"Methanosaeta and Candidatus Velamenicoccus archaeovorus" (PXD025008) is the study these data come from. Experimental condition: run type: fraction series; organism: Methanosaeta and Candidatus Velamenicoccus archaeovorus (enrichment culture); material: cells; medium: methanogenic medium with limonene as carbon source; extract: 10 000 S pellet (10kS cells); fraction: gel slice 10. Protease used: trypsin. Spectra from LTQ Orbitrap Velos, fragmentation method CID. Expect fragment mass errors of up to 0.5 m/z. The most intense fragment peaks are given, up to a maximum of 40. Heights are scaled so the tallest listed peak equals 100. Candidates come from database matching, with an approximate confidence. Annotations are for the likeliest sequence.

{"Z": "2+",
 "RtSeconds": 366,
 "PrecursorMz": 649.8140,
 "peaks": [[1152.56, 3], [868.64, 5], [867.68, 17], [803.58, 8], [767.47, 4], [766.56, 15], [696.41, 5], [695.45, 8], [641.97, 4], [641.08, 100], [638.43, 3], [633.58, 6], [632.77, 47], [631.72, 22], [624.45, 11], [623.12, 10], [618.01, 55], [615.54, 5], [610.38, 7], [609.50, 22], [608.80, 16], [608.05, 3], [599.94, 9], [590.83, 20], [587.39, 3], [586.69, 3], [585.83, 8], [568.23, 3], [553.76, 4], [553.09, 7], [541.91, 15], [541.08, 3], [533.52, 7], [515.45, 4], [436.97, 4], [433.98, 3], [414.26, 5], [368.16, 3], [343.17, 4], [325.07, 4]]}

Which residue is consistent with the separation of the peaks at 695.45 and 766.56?
The observed gap, 71.11, agrees with the residue mass of alanine (A), 71.04.

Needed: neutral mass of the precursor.
Multiplying (m/z − 1.00728) by 2 gives a neutral mass of 1297.613 Da.

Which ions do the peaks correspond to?
b4-H2O 343.17; b5-H2O 414.26; b6-H2O 515.45; y11++ 541.91; b7-NH3 587.39; y5 624.45; precursor-H2O++ 641.08; y6 695.45; y7 766.56; y7 isotope 767.47; y8 867.68; y8 isotope 868.64; b12 1152.56

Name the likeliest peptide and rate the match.
ESSGATAATM(ox)TKK [almost certain, 99%]

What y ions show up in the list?
y5, y6, y7, y8 and y11.

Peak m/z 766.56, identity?
The peak at m/z 766.56 is assigned to y7, which represents the last 7 residues (AATMTKK), charge 1+.

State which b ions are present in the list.
b12.